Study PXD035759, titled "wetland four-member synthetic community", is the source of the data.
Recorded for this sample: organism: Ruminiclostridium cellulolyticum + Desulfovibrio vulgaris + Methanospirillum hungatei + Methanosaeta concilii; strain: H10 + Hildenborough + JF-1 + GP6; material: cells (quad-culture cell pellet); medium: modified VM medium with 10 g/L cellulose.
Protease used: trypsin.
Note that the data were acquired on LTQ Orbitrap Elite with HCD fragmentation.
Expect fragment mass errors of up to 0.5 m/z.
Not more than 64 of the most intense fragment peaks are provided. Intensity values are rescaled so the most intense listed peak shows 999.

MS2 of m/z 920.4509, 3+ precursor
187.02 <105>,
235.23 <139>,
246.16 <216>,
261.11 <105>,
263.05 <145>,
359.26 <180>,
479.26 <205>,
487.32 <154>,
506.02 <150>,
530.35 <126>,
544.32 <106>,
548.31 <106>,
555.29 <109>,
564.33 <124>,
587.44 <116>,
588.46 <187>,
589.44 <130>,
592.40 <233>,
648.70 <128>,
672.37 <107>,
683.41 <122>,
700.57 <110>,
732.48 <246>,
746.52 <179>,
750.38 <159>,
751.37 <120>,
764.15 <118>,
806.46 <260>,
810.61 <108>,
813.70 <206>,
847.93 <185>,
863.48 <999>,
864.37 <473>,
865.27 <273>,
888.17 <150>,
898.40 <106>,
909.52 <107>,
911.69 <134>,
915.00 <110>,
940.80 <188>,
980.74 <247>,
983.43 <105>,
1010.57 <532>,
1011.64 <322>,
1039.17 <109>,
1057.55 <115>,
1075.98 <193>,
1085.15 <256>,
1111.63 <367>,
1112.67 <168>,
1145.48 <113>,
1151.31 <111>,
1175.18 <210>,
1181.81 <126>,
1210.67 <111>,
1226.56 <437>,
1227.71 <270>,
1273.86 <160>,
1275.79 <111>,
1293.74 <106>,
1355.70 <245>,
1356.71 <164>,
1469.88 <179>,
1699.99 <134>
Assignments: y2 (246.16), y3 (359.26), y4 (487.32), y5 (588.46), y6 (806.46), y8 (1010.57), y8++ (506.02), y9 (1111.63), y10 (1226.56), y11 (1355.70), b2 (263.05), b4 (479.26), b5 (592.40), b7 (750.38), b7-H2O (732.48), b11-NH3 (1145.48), a5 (564.33), y7 or b8 (863.48), y8 M+1 (1011.64), y9 M+1 (1112.67), y10 M+1 (1227.71), y11 M+1 (1356.71)
Peptide call: VYDTITGIQNGELEDTFGW[+31.9898]TQIVK (prob. 90%)
Precursor mass error: -1.0 ppm; Taxon: Ruminiclostridium cellulolyticum; Observed mass: 2758.331 Da; Residues the ladder does not order: V1-Y2, D3-T4, T6-G7, I8-L13, F17-G18, V23-K24